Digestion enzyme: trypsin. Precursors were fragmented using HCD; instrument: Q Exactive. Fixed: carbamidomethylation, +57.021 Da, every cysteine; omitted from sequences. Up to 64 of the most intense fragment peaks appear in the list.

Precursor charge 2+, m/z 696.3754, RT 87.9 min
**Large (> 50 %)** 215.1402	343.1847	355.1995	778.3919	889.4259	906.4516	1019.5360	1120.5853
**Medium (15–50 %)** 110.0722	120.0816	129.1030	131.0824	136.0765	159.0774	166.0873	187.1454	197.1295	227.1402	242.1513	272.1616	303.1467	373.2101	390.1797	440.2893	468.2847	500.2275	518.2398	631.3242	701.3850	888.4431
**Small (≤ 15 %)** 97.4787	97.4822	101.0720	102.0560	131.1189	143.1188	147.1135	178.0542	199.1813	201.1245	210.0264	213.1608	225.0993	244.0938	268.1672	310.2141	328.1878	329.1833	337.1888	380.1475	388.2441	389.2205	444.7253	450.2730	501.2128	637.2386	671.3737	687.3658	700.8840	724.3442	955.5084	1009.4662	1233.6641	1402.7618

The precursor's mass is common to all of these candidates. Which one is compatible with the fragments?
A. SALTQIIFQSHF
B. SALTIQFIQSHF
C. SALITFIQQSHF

B. Per candidate, the matched b and y ions number 11 for A, 13 for B and 9 for C.

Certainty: 99%
Explained peaks:
355.1995 → b4-H2O
778.3919 → y6
906.4516 → y7
889.4259 → y7-NH3
1120.5853 → y9
1019.5360 → y8
215.1402 → internal LT
159.0774 → b2
272.1616 → b3
373.2101 → b4
303.1467 → y2
120.0816 → Imm-F
631.3242 → y5
187.1454 → internal LT-CO
518.2398 → y4
468.2847 → b5-H2O
888.4431 → y7-H2O
390.1797 → y3
131.0824 → a2
197.1295 → internal LT-H2O
166.0873 → y1
242.1513 → internal IQ
110.0722 → Imm-H
500.2275 → y4-H2O
501.2128 → y4-NH3
225.0993 → internal SH
389.2205 → internal IQF
687.3658 → precursor-H2O++
444.7253 → y7-H2O++
101.0720 → Imm-Q
1233.6641 → y10
329.1833 → internal IQS